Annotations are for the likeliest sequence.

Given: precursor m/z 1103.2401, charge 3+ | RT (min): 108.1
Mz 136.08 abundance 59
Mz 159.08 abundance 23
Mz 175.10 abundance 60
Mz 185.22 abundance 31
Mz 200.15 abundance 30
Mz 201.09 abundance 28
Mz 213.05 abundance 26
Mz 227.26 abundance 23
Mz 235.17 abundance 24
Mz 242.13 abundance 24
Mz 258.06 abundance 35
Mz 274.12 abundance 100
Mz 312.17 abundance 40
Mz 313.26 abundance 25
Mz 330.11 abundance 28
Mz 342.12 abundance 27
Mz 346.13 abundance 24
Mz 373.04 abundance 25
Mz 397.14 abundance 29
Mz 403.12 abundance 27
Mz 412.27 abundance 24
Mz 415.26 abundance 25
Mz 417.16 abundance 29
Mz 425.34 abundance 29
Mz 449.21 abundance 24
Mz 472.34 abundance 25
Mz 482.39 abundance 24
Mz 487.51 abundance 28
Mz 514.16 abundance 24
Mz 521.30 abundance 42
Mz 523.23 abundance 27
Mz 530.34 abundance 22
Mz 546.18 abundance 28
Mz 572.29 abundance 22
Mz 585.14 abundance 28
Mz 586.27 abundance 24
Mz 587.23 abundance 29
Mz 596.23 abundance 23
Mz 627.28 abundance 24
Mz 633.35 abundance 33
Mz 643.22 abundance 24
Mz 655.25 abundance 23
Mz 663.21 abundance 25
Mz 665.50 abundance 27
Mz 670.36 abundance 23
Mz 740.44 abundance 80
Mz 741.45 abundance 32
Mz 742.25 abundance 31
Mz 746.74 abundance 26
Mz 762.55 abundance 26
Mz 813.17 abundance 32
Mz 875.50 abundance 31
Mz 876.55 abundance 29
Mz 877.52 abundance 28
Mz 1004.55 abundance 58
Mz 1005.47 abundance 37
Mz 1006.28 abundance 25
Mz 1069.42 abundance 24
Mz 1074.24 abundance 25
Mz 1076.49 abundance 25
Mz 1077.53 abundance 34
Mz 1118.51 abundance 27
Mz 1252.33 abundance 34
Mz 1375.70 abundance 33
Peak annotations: y6+ (740.44); y1+ (175.10); Y immonium (136.08); b3-H2O+ (312.17); y12+ (1375.70); y6+ isotope (741.45); y3+ (417.16); b5-H2O+ (546.18); y7+ (877.52); b3+ (330.11); y9+ (1076.49); y5+ (643.22); y4+ (530.34)
Peptide call: ESLYAELGLADATDEQLLDALAQHPILIER [0.90]
Modified residues: none; Bond coverage: 9 of 29

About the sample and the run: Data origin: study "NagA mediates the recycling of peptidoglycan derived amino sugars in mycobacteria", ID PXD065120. Organism: Mycolicibacterium smegmatis. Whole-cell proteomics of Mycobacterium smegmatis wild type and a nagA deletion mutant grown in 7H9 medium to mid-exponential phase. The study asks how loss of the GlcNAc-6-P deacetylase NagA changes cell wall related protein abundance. Recorded for this sample: material: whole cells; medium: Middlebrook 7H9; time: mid-exponential phase (OD600 0.8); genotype: nagA deletion mutant. Proteolysis was carried out with trypsin. Instrument for these spectra: Orbitrap Fusion. Fragment tolerance: 0.5 m/z.